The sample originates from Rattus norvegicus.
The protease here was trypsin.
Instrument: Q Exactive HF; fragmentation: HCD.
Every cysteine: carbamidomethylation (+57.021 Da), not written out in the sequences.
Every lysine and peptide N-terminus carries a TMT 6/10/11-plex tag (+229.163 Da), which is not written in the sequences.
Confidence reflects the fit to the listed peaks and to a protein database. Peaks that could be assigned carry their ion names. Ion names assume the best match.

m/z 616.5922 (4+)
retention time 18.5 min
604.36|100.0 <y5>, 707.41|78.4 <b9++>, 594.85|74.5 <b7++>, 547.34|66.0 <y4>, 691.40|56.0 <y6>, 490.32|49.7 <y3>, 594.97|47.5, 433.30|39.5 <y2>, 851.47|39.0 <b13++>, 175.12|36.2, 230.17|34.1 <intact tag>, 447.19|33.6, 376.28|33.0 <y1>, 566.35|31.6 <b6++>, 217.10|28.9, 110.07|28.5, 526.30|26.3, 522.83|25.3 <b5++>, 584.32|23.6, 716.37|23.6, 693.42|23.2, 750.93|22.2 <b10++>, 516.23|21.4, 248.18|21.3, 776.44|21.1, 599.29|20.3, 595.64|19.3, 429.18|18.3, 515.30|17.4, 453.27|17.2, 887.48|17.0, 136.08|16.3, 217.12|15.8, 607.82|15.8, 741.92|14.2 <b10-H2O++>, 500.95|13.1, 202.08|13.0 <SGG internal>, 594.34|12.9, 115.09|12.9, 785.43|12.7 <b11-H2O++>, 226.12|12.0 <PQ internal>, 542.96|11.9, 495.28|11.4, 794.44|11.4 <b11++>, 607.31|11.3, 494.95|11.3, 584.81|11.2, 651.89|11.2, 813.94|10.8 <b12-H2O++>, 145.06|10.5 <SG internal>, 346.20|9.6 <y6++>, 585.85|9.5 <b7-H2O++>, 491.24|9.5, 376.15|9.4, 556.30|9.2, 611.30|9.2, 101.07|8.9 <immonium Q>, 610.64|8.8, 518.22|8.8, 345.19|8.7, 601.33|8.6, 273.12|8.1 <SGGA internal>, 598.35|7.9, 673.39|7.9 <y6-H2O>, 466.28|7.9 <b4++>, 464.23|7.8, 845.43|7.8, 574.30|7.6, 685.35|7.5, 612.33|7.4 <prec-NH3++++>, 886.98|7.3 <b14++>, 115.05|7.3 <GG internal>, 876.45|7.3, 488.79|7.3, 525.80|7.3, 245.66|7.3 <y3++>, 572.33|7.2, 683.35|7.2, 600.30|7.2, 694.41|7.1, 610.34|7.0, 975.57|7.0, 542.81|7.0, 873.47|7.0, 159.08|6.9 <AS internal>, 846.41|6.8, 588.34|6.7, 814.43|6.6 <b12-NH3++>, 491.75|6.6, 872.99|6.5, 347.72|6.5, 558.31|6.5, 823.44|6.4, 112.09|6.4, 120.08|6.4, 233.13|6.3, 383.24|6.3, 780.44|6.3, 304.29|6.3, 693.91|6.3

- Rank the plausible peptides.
  KESQLSGPQSSGGASGGGGK, near certain